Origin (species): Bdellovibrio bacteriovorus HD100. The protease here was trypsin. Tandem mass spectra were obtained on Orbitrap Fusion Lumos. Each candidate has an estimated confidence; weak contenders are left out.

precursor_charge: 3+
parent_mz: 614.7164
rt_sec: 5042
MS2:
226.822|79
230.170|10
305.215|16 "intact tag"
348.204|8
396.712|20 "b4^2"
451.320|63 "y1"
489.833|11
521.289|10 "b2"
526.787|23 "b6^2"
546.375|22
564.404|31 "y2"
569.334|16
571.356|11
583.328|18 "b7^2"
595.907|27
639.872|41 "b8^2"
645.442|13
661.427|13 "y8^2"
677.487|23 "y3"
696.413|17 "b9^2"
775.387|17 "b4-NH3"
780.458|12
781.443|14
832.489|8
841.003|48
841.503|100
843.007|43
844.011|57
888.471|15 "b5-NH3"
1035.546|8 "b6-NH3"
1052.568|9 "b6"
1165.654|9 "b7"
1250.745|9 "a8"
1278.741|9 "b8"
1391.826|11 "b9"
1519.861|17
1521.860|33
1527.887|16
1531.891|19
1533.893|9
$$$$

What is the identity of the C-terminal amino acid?
Lysine, i.e. K.

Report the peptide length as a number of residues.
It contains 10 residues.

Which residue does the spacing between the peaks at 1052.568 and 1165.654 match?
gap=113.086; residue=leucine or isoleucine (L/I); residue mass=113.084

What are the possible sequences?
(tmtpro)-TDRDLFILLK(tmtpro), probability 99%